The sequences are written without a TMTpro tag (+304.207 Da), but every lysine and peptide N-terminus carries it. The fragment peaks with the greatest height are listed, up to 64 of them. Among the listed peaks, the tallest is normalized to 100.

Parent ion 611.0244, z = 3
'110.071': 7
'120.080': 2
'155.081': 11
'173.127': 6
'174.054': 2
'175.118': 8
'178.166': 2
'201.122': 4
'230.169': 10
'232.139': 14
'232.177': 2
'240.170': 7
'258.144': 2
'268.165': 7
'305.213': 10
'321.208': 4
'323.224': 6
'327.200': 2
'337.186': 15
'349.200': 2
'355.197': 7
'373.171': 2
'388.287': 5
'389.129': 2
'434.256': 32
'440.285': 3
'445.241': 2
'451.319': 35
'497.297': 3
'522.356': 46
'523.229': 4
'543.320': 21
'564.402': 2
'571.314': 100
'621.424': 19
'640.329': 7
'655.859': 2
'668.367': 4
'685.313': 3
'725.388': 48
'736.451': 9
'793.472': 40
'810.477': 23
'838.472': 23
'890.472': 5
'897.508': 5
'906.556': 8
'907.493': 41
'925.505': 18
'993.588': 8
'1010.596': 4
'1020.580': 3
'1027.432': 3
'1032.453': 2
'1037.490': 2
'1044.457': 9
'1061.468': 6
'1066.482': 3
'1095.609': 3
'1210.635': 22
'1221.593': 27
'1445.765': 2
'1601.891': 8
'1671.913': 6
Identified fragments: y1+ 451.319 | y2+ 522.356 | y3+ 621.424 | y4+ 736.451 | y5+ 793.472 | y6+ 906.556 | y7+ 993.588 | y7++ 497.297 | b1+ 434.256 | b2+ 571.314 | b3+ 668.367 | b4+ 725.388 | b5+ 838.472 | b6+ 925.505 | b8+ 1095.609 | b9+ 1210.635 | b6-H2O+ 907.493 | b7-H2O+ 1020.580 | a2+ 543.320 | a5+ 810.477 | a6+ 897.508 | internal PG 155.081 | internal LS-CO 173.127 | internal LS 201.122 | internal GLS 258.144 | internal PGL 268.165 | internal PGLS 355.197 | internal SIGD 373.171 | imm. H 110.071 | tag ion 305.213
Possible identities:
- EHPGLSIGDVAK (confidence 99%)
Mods: only the fixed ones
Explained intensity: 75%
Bonds covered: 11 of 11
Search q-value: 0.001
From protein: High mobility group protein B1 (Hmgb1, P63158)
Organism: Mus musculus
Neutral mass: 1830.051 Da
Order not shown by the fragments: none

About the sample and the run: The specimen is from Mus musculus. Conditions of this sample: strain: C57BL/6J; genotype: wild type; mixed in run: ages 6, 15, 24 and 30 months. The proteins had been digested by trypsin. Data were collected on Orbitrap Fusion Lumos.